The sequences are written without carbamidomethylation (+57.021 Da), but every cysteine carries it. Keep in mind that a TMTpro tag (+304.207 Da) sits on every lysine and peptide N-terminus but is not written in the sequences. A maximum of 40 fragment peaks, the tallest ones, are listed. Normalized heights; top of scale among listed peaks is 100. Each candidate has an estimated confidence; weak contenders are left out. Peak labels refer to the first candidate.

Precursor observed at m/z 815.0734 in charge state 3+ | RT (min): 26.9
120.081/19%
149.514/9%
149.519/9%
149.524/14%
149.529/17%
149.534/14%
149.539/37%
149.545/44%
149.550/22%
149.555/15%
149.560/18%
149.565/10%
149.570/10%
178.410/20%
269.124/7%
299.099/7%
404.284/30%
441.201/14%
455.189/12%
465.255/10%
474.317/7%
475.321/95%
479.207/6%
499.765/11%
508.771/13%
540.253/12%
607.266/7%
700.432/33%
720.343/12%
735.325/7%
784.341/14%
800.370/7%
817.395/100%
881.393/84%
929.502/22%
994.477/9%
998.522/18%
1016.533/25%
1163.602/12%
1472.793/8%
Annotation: imm(F) (120.081), b(1) (404.284), y(7)(2+) (441.201), internal PQND (455.189), b(2) (475.321), internal PPM(ox)H (479.207), y(4) (540.253), internal PPM(ox)HQ (607.266), b(4) (700.432), y(6)-64 (720.343), internal PPM(ox)HQQ (735.325), y(6) (784.341), y(7)-64 (817.395), y(7) (881.393), b(6) (929.502), y(8) (994.477), b(7)-18 (998.522), b(7) (1016.533), b(8) (1163.602)
Rank 1: VAPQNDSFGTQLPPM(ox)HQQQ
Confidence in the match: near certain
Runners-up: none
Precursor mass error: +2.5 ppm; Intensity explained: 63%; Cleavages seen: 10 of 18; Protein: Far upstream element-binding protein 1 (FUBP1, Q96AE4); Organism: Homo sapiens; Neutral mass: 2442.198 Da; Residues the ladder does not order: P3-Q4, N5-D6, G9-Q11, P14-M15, H16-Q19

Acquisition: Taxonomy: Homo sapiens. Sample conditions: strain: HCT116; material: cell lysate; extract: soluble fraction after 48-58 °C heat gradient; multiplexed treatments: water control, O-acetyl-ADP-ribose, ADP-ribose, nicotinamide, NAD, AMP (1 mM each). Peptides were produced with trypsin as the protease. The instrument in this experiment was Orbitrap Fusion Lumos; ions were fragmented by HCD.